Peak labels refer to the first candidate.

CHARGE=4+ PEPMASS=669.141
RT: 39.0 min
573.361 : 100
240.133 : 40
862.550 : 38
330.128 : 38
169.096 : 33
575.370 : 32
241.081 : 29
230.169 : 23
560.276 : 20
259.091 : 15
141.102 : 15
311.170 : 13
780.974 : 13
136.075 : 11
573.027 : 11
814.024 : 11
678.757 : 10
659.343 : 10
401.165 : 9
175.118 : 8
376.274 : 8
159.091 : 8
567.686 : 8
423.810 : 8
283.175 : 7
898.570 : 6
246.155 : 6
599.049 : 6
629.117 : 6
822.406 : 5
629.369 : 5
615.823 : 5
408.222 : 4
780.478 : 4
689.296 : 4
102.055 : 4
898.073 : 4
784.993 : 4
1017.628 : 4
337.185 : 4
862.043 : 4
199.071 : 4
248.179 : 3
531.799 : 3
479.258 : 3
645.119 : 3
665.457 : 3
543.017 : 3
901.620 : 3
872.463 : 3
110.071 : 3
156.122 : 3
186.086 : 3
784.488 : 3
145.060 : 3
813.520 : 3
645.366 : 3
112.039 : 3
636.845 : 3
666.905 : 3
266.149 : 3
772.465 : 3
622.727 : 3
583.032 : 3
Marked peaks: 376.274 -> y1+; 901.620 -> y4+; 665.457 -> y6++; 814.024 -> y9++; 543.017 -> y9+++; 862.550 -> y10++; 575.370 -> y10+++; 898.073 -> y11++; 599.049 -> y11+++; 622.727 -> y12+++; 1017.628 -> y14++; 678.757 -> y14+++; 259.091 -> b2+; 330.128 -> b3+; 401.165 -> b4+; 241.081 -> b2-H2O+; 102.055 -> a1+; 240.133 -> internal AAP; 266.149 -> internal APP; 311.170 -> internal AAPA; 337.185 -> internal PAAP; 408.222 -> internal PAAPA; 479.258 -> internal PAAPAA; 230.169 -> intact tag; 898.570 -> y11++ isotope
Interpretation: [Acetyl]-SEAAPAAPAAAPPAEK[TMT6plex]APAK[TMT6plex]K[TMT6plex] (99%)
Mods: acetylation on the N-terminus, a TMT 6/10/11-plex tag on K16, a TMT 6/10/11-plex tag on K20 and a TMT 6/10/11-plex tag on K21
Formula: C112[13C]12H204N27[15N]3O34
Backbone bonds with an ion: 11 of 20
Neutral mass: 2672.535 Da
Stretches of unproven order: S1-E2, P5-A7, P8-A9, P13-E15, K16-A17, P18-K20

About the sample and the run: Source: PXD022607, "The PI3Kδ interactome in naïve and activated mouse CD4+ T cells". The sample derives from Mus musculus. Sample conditions: material: CD4+ T cell blasts; extract: streptavidin affinity purification; mixed: p110δ-AviTag vs control pull-down, unstimulated vs TCR-stimulated. The proteins underwent trypsin digestion. Tandem mass spectra were obtained on Q Exactive Plus by means of HCD fragmentation.